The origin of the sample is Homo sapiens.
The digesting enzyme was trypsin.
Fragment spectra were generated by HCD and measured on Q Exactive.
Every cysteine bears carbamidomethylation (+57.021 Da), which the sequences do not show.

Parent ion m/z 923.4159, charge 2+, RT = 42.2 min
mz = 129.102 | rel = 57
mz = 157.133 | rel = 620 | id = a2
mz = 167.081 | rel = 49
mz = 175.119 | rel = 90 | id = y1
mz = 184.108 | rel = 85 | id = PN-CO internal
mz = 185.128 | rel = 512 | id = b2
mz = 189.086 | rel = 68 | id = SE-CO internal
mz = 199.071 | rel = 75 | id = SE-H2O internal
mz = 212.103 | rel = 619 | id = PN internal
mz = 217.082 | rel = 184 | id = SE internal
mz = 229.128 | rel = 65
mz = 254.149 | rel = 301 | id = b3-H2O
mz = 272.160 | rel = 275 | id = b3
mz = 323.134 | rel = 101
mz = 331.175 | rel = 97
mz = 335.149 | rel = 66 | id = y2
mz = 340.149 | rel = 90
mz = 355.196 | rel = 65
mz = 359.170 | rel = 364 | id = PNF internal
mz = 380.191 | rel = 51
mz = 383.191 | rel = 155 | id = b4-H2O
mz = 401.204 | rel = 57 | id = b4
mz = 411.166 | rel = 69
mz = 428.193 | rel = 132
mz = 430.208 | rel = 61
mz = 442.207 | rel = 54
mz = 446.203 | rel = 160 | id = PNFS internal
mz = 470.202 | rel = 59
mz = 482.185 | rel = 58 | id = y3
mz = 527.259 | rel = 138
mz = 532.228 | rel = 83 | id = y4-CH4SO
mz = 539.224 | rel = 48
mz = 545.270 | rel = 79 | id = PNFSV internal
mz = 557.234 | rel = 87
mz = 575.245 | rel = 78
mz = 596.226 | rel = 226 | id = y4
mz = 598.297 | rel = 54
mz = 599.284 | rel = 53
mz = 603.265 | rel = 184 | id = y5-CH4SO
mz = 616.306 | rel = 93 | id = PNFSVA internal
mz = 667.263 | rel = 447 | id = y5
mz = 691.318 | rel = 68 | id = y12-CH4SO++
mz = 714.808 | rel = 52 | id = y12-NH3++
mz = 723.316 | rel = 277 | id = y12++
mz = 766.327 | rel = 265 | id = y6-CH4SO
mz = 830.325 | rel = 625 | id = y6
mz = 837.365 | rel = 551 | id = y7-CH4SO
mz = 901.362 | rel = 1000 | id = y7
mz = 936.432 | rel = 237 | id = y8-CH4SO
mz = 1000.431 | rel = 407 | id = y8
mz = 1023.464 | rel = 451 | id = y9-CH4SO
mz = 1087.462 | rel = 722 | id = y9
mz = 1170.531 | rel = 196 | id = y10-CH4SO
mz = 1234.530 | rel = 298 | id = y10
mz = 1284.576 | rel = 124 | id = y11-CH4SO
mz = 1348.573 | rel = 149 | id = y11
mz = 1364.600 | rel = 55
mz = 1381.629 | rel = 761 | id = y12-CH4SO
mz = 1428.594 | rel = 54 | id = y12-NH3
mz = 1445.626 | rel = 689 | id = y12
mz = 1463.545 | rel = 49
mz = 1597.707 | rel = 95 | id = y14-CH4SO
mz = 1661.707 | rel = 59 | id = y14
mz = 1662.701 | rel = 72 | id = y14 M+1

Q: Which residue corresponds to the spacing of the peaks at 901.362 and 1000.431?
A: gap=99.069; residue=valine (V); residue mass=99.068

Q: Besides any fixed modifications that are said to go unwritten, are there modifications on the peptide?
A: Yes, this peptide carries oxidation on M14.

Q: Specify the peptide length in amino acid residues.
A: 16 residues in total.

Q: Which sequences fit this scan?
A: AISEPNFSVAYANM[+15.9949]CR
Probability: 99%
Lower-ranked matches: n/a